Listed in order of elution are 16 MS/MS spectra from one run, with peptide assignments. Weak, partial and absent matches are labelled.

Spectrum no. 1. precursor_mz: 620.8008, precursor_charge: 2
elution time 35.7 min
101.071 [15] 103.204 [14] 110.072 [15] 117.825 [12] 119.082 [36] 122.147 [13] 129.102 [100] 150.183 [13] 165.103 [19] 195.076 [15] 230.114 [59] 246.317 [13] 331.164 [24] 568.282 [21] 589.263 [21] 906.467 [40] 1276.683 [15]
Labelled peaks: -
Proposed sequence: no confident match

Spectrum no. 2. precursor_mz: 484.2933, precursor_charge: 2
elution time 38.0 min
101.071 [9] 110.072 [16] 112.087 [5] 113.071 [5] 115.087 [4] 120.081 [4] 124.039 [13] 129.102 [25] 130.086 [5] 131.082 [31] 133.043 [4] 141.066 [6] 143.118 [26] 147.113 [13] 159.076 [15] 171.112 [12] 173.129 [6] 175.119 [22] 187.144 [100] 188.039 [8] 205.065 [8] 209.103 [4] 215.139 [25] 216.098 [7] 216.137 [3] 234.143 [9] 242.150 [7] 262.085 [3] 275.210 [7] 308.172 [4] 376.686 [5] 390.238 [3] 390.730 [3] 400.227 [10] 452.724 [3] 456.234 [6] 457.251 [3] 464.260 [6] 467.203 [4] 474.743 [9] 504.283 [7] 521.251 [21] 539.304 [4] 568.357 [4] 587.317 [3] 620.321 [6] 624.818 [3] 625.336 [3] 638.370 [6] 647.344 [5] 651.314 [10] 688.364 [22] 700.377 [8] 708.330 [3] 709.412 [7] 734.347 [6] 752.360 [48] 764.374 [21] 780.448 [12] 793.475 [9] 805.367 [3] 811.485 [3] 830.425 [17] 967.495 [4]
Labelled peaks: y(1) +R = 175.119; y(4) +PGA = 400.227; b(2) +GI = 171.112; b(3) +A = 242.150; b(6) +AVR = 568.357; b(9) +PGA = 793.475; y(5)-NH3 = 539.304; y(6)-NH3 = 638.370; y(7)-NH3 = 709.412; y(8)-NH3 = 780.448; y(8)-NH3 2+ = 390.730; a(2) = 143.118; Imm-R-NH3 = 112.087
Proposed sequence: GIAAVRPGAR
Confidence: possible, 60%
Probable second peptide in the scan: GM(ox)GSVGAM(ox)AR (2+, m/z 484.72): b(2) = 205.065; b(3) = 262.085; y(5) = 521.251; y(6) = 620.321; y(8) = 764.374

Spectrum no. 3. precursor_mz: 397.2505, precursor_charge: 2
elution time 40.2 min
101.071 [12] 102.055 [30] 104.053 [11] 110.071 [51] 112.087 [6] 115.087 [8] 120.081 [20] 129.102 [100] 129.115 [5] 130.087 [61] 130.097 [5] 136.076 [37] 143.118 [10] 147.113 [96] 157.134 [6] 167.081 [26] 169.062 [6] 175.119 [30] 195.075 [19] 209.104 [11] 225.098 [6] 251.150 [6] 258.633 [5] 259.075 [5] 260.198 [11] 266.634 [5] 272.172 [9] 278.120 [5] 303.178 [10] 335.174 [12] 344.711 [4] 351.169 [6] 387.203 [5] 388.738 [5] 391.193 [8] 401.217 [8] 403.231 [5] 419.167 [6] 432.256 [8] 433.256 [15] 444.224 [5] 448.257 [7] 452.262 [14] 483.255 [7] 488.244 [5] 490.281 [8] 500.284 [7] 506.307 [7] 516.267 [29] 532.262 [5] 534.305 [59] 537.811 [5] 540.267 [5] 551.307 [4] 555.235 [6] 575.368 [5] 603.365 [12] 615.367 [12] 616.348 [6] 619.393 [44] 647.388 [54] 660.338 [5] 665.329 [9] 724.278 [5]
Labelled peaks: -
Proposed sequence: none found

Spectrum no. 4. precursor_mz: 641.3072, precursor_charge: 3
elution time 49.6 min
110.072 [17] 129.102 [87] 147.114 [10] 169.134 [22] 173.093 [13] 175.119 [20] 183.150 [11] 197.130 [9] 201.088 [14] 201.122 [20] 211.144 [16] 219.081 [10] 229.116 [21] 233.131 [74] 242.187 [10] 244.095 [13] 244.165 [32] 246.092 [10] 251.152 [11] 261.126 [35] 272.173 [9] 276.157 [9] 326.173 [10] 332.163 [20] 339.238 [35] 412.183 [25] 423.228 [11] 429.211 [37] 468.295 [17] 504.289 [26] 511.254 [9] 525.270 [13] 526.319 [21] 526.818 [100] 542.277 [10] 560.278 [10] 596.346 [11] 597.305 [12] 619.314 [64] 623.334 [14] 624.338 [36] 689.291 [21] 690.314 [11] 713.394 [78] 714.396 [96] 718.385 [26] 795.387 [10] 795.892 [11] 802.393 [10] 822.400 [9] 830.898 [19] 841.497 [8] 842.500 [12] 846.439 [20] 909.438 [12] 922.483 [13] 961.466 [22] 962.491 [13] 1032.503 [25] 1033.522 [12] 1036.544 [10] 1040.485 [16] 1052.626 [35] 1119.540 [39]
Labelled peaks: -
Proposed sequence: unassigned
Seems to contain ions of: M(ox)LAENNLSADQVDGSGKR (3+, m/z 640.97): y(1) = 175.119; b(2) = 261.126; b(3) = 332.163; y(5) = 504.289; y(6) = 619.314; b(6) = 689.291; y(7) = 718.385; y(8) = 846.439; y(9) = 961.466; y(10) = 1032.503; y(11) = 1119.540

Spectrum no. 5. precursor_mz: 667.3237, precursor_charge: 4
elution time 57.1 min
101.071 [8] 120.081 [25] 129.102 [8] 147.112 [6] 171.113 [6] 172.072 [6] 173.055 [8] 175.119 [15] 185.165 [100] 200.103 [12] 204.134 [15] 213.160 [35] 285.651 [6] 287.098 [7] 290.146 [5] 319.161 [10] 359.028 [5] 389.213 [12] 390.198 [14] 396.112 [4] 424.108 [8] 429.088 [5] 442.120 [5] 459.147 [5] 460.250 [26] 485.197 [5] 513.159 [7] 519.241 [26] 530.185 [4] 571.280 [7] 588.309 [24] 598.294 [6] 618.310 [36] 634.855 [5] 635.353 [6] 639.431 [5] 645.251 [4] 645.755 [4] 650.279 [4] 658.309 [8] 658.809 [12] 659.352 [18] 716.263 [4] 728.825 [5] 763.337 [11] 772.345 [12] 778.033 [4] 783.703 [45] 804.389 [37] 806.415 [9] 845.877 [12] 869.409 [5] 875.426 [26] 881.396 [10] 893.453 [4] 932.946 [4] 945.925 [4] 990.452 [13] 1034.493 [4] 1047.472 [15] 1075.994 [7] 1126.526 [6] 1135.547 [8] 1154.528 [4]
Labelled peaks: -
Proposed sequence: no confident match

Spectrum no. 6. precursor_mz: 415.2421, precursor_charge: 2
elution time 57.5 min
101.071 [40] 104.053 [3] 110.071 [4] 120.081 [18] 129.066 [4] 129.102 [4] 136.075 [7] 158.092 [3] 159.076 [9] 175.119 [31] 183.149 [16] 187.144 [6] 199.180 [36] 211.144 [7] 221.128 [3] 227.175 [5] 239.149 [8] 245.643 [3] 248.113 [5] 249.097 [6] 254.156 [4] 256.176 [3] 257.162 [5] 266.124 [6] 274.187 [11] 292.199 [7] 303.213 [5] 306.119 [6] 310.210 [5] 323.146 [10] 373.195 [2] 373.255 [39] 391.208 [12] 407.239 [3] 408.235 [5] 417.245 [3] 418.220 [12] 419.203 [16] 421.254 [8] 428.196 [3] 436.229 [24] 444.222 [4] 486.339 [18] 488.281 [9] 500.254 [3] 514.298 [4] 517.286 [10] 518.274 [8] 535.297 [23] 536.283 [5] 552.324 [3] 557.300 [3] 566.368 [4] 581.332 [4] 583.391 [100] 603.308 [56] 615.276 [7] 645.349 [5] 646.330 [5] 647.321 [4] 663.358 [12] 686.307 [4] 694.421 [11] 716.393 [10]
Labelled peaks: y(1) +R = 175.119; y(2) +V = 274.187; y(4) +VD = 488.281; y(5) +D = 603.308; y(6) +L = 716.393; b(2) +LL = 227.175; y(1)-NH3 = 158.092; y(2)-H2O = 256.176; y(2)-NH3 = 257.162; a(2) = 199.180
Proposed sequence: LLDVDVR
Confidence: possible, 60%
Lower-ranked matches: LIDAIER (unlikely, 15%)
The evidence is split between these peptides.
Probable second peptide in the scan: QHGIVQPIVVR (3+, m/z 415.92): b(2) = 266.124; b(3) = 323.146; y(3) = 373.255; b(4) = 436.229; y(4) = 486.339; b(5) = 535.297; y(5) = 583.391; b(6) = 663.358

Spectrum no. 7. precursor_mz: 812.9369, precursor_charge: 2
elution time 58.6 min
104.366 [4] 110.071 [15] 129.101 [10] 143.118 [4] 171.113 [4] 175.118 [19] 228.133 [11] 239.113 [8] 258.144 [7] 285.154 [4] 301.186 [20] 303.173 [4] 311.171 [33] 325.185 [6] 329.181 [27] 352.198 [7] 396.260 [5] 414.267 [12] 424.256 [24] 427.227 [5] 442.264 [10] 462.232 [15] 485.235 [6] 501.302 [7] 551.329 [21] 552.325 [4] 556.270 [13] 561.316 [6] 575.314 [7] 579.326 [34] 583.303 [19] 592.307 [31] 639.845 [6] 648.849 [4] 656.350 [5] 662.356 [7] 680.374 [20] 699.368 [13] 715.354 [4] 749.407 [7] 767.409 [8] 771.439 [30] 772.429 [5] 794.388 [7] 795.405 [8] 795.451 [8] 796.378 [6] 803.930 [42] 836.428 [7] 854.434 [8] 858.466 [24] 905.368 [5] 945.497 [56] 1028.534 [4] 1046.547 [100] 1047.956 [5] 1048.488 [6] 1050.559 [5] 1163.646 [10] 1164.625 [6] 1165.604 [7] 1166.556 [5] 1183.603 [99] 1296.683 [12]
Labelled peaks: y(1) +R = 175.118; y(4) +GTE = 462.232; y(5) +I = 575.314; y(7) +PV = 771.439; y(8) +S = 858.466; y(9) +S = 945.497; y(10) +T = 1046.547; y(11) +H = 1183.603; y(11) 2+ = 592.307; y(12) +I = 1296.683; y(12) 2+ = 648.849; y(13) 2+ +T = 699.368; b(3) +AGV = 228.133; b(4) +T = 329.181; b(5) +I = 442.264; b(6) +H = 579.326; b(7) +T = 680.374; b(8) +S = 767.409; b(9) +S = 854.434; b(11) +PV = 1050.559; b(12) +I = 1163.646; y(10)-H2O = 1028.534; y(11)-H2O = 1165.604; y(11)-H2O 2+ = 583.303; y(12)-H2O 2+ = 639.845; b(4)-H2O = 311.171; b(5)-H2O = 424.256; b(6)-H2O = 561.316; b(7)-H2O = 662.356; b(9)-H2O = 836.428; a(4) = 301.186; a(5) = 414.267; a(6) = 551.329; p-H2O 2+ = 803.930; internal IG-CO = 143.118; internal IG = 171.113; internal HT = 239.113; internal GVT = 258.144; internal TIH = 352.198; Imm-H = 110.071
Proposed sequence: AGVTIHTSSPVIGTER
Confidence: confident, 98%
Error: +0.7 ppm | Explained intensity: 85%

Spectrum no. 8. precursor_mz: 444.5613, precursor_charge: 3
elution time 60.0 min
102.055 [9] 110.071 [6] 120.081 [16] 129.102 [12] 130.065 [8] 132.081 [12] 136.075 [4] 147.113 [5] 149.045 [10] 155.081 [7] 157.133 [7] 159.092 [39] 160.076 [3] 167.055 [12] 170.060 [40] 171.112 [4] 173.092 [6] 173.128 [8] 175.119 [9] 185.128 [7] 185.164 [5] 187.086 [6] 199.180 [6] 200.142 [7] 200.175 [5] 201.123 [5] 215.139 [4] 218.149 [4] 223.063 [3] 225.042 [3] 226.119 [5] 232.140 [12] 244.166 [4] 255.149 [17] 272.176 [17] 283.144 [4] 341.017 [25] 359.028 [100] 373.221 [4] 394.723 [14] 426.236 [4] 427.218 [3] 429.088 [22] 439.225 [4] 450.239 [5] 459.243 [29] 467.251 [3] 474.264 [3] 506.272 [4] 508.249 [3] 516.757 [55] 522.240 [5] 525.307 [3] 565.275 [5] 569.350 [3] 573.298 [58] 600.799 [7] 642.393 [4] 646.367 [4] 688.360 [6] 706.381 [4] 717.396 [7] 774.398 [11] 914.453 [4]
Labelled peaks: y(1) +R = 175.119; y(2) +G = 232.140; y(4) +LE = 474.264; y(7) 2+ +GTR = 394.723; y(8) 2+ +E = 459.243; y(9) 2+ +D = 516.757; y(10) 2+ +L = 573.298; y(8)-H2O 2+ = 450.239; a(2) = 272.176; Imm-E = 102.055; Imm-W = 159.092
Proposed sequence: WLDEGTRLEGR
Confidence: confident, 99%
Error: -0.7 ppm | Explained intensity: 34%

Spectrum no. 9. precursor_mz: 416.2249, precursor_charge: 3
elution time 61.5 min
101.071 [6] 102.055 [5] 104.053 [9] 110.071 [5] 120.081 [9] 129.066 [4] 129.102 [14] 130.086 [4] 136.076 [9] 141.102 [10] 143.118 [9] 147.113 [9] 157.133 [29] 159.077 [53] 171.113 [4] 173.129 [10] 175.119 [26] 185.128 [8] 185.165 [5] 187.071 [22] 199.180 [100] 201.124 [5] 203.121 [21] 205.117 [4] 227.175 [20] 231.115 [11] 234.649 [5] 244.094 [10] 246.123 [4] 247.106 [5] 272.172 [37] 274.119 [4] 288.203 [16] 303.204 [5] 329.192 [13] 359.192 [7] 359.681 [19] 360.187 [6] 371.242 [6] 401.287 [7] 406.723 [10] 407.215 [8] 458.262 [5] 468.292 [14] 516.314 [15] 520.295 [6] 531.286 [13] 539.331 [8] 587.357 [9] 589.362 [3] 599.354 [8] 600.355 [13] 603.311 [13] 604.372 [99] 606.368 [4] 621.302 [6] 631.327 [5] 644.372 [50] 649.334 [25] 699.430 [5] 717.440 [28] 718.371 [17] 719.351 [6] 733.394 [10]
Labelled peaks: -
Proposed sequence: unidentified

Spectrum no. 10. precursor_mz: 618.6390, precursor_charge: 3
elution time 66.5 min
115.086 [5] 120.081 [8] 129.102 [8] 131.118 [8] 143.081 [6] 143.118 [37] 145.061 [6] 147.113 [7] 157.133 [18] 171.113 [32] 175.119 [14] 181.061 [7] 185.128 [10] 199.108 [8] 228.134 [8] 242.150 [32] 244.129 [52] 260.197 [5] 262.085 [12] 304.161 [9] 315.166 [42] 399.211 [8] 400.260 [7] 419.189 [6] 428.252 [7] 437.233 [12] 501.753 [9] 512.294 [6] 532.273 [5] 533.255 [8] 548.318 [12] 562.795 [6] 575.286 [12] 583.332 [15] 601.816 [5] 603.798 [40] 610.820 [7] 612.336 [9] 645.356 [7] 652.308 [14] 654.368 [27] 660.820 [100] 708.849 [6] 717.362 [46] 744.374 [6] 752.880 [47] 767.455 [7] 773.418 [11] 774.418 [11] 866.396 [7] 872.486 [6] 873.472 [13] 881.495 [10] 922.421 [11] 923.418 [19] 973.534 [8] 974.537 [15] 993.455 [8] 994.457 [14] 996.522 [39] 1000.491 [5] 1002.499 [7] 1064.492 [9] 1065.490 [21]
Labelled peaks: -
Proposed sequence: no reliable match

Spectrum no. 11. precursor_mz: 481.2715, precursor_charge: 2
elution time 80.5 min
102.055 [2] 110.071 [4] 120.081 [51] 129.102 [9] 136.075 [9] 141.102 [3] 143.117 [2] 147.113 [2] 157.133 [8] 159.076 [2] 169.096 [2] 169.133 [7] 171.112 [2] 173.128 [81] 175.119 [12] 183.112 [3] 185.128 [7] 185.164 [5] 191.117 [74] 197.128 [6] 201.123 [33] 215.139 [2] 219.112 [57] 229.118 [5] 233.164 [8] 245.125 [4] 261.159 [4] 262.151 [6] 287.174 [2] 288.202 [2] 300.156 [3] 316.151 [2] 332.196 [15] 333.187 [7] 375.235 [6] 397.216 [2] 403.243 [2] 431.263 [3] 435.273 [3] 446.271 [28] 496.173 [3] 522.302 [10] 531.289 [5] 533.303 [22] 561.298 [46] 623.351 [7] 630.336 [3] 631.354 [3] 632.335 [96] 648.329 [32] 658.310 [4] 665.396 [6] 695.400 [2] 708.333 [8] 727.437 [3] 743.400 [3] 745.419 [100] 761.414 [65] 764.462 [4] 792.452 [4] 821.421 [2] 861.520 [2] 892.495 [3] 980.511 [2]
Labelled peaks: y(1) +R = 175.119; y(2) +S = 262.151; y(3) +A = 333.187; y(4) +I = 446.271; y(5) +S = 533.303; y(6) +D = 648.329; y(7) +L = 761.414; b(2) +SI = 201.123; y(2)-NH3 = 245.125; y(6)-NH3 2+ = 316.151; y(7)-H2O = 743.400; b(2)-H2O = 183.112; a(2) = 173.128
Proposed sequence: SILDSIASR
Confidence: confident, 99%
Error: +4.6 ppm | Explained intensity: 33%
Probable second peptide in the scan: AFLADALSR (2+, m/z 482.27): b(2) = 219.112; b(3) = 332.196; y(3) = 375.235; y(5) = 561.298; y(6) = 632.335; y(7) = 745.419

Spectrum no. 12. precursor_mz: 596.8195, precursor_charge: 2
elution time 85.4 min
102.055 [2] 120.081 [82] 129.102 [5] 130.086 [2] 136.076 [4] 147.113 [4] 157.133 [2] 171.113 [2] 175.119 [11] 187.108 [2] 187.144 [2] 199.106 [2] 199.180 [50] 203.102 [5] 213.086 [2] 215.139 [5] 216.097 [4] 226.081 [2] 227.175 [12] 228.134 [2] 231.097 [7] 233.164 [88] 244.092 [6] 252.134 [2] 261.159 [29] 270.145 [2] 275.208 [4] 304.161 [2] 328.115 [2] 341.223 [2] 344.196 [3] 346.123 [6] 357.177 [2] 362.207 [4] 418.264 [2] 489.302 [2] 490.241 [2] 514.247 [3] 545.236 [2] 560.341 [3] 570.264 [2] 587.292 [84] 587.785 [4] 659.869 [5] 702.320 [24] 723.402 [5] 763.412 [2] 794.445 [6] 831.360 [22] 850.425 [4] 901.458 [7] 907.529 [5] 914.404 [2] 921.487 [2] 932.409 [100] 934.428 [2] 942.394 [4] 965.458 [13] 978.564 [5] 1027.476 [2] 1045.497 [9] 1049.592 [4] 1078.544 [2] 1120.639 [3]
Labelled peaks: -
Proposed sequence: unidentified
Seems to contain ions of: FLTEDPWER (2+, m/z 596.78): y(1) = 175.119; b(2) = 261.159; y(2) = 304.161; b(3) = 362.207; y(3) = 490.241; y(4) = 587.292; y(5) = 702.320; y(6) = 831.360; y(7) = 932.409; y(8) = 1045.497

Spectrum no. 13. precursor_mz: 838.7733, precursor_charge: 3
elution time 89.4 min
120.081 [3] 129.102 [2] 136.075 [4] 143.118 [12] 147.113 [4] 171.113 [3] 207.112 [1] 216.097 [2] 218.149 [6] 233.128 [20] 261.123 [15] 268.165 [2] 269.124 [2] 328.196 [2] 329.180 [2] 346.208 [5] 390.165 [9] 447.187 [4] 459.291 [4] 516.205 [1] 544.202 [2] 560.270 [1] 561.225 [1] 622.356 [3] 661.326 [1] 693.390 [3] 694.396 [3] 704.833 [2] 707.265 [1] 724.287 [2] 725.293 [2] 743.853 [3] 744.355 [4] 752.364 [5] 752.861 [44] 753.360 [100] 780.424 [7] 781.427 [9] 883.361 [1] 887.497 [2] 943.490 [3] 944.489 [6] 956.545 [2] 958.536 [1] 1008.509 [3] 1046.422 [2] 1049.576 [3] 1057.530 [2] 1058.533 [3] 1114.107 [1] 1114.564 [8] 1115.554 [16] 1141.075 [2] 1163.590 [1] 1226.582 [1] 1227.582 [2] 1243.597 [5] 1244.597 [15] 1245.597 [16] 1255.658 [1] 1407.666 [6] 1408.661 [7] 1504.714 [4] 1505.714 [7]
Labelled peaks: -
Proposed sequence: no peptide assigned
Seems to contain ions of: GIPYEGNYSAYLQAK (2+, m/z 837.41): y(1) = 147.113; b(2) = 171.113; y(2) = 218.149; b(3) = 268.165; y(3) = 346.208; y(4) = 459.291; b(5) = 560.270; y(5) = 622.356; y(6) = 693.390; y(7) = 780.424; y(8) = 943.490; y(9) = 1057.530; y(11) = 1243.597

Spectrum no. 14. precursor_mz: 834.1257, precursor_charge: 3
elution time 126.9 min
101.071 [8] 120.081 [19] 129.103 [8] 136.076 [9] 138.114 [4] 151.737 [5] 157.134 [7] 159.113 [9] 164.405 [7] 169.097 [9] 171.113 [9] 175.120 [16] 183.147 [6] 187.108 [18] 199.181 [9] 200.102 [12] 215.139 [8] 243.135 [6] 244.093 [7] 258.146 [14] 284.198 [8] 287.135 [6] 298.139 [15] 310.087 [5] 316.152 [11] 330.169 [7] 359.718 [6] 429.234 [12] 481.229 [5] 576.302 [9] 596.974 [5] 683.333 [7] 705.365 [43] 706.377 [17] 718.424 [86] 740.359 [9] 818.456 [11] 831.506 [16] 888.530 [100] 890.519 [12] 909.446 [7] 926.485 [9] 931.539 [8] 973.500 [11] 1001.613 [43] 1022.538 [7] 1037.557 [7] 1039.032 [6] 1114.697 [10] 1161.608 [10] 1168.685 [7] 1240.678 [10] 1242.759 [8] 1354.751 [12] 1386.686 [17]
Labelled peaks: y(1) +R = 175.120; y(6) = 718.424; y(6) 2+ = 359.718; y(7) +L = 831.506; y(8) +G = 888.530; y(9) +I = 1001.613; y(10) +L = 1114.697; y(12) +GA = 1242.759; b(2) +VS = 187.108; b(3) +E = 316.152; b(4) +I = 429.234; b(5) +F = 576.302; b(14) = 1386.686; b(2)-H2O = 169.097; b(3)-H2O = 298.139; b(9)-H2O = 926.485; a(2) = 159.113; internal IG = 171.113; internal TI = 215.139; internal EI = 243.135; internal GEG = 244.093; internal LIG = 284.198; internal SEI = 330.169; Imm-Q = 101.071; Imm-F = 120.081
Proposed sequence: VSEIFGPTIQGEGALIGLPTVFVR
Confidence: probable, 90%
Error: -7.4 ppm | Explained intensity: 62%

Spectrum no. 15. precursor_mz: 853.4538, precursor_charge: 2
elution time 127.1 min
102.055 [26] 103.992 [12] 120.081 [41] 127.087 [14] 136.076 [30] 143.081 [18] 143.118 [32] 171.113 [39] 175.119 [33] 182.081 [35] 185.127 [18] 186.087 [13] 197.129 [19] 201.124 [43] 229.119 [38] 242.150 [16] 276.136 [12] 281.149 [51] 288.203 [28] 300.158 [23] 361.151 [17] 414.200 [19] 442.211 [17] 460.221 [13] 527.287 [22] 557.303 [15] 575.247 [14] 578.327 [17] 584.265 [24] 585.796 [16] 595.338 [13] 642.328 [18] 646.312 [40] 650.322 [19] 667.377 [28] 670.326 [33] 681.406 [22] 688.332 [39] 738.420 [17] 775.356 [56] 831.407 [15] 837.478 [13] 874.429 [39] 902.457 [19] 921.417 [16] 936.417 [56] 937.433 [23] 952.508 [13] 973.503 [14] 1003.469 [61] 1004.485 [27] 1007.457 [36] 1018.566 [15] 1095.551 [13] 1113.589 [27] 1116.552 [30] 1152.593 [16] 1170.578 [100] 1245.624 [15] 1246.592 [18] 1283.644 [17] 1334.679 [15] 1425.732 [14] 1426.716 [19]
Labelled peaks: -
Proposed sequence: no peptide assigned
Seems to contain ions of: DLANILNETDLTEIEVEQDDLR (3+, m/z 853.42): y(1) = 175.119; b(2) = 229.119; y(2) = 288.203; b(3) = 300.158; b(4) = 414.200; y(5) = 646.312; y(6) = 775.356; y(7) = 874.429; y(8) = 1003.469; y(9) = 1116.552

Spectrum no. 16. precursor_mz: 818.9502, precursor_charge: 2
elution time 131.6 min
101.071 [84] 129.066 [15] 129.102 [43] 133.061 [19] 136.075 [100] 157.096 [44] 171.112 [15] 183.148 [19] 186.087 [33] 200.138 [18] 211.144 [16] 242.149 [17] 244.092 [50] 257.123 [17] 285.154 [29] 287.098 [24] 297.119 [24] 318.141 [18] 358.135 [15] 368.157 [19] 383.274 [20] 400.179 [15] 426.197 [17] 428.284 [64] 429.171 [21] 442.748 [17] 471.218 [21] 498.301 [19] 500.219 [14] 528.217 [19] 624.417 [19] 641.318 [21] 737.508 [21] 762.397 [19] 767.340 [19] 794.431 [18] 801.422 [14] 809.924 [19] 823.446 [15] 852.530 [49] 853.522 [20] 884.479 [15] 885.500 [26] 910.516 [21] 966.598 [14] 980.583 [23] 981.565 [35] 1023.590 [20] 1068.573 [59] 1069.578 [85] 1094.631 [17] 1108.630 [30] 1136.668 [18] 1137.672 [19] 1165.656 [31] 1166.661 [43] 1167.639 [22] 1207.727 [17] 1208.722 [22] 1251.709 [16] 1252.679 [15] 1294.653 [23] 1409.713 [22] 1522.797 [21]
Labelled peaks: -
Proposed sequence: no reliable match

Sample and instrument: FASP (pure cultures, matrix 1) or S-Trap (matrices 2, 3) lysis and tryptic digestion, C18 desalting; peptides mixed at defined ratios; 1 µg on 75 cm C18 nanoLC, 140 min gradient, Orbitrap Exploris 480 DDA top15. Cleavage enzyme: trypsin. Peptides were fragmented with HCD and the spectra were recorded on Orbitrap Exploris 480.